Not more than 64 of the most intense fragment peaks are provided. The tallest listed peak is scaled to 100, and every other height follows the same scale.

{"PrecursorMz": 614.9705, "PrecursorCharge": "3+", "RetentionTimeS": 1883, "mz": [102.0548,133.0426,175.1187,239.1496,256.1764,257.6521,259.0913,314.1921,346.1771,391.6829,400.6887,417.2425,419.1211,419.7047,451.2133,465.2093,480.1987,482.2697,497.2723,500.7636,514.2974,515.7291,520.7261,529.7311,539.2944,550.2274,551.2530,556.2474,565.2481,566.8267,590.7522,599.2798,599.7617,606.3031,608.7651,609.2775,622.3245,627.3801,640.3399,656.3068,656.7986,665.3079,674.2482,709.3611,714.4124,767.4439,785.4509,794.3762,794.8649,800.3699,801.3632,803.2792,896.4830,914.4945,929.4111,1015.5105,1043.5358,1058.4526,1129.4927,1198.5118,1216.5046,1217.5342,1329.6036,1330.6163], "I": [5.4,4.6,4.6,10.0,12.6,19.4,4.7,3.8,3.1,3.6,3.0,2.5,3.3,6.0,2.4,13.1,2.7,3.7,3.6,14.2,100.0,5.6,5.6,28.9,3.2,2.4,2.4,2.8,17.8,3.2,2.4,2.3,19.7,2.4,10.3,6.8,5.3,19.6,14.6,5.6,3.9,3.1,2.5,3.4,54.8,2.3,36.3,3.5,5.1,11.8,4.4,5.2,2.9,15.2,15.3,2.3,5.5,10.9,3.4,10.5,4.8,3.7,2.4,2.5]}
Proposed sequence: VRPEGTC(cam)EEASLPLER
Estimated probability: 99%
Other contenders: none
Monoisotopic mass: 1841.8942 Da | Mass error: -2.4 ppm | Matched intensity: 85% | Cleavages seen: 12 of 15 | Measured neutral mass: 1841.890 Da | Residues whose order the peaks leave open: V1-R2, P3-E4, L14-E15
Assignments:
* 175.1187 = y1
* 417.2425 = y3
* 514.2974 = y4
* 257.6521 = y4(2+)
* 627.3801 = y5
* 314.1921 = y5(2+)
* 714.4124 = y6
* 785.4509 = y7
* 914.4945 = y8
* 1043.5358 = y9
* 256.1764 = b2
* 482.2697 = b4
* 539.2944 = b5
* 640.3399 = b6
* 800.3699 = b7
* 400.6887 = b7(2+)
* 929.4111 = b8
* 465.2093 = b8(2+)
* 1058.4526 = b9
* 529.7311 = b9(2+)
* 1129.4927 = b10
* 565.2481 = b10(2+)
* 608.7651 = b11(2+)
* 1329.6036 = b12
* 665.3079 = b12(2+)
* 497.2723 = y4-17
* 767.4439 = y7-18
* 896.4830 = y8-18
* 239.1496 = b2-17
* 622.3245 = b6-18
* 391.6829 = b7-18(2+)
* 520.7261 = b9-18(2+)
* 556.2474 = b10-18(2+)
* 1198.5118 = b11-18
* 599.7617 = b11-18(2+)
* 656.3068 = b12-18(2+)
* 656.7986 = b12-17(2+)
* 259.0913 = int. EE
* 419.1211 = int. C(cam)EE
* 674.2482 = int. PEGTC(cam)E
* 102.0548 = immonium E
* 133.0426 = immonium C(cam)
* 1330.6163 = b12 13C

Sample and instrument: The sample: run type: standard. The peptide ions were fragmented by HCD. Origin: chemical peptide synthesis.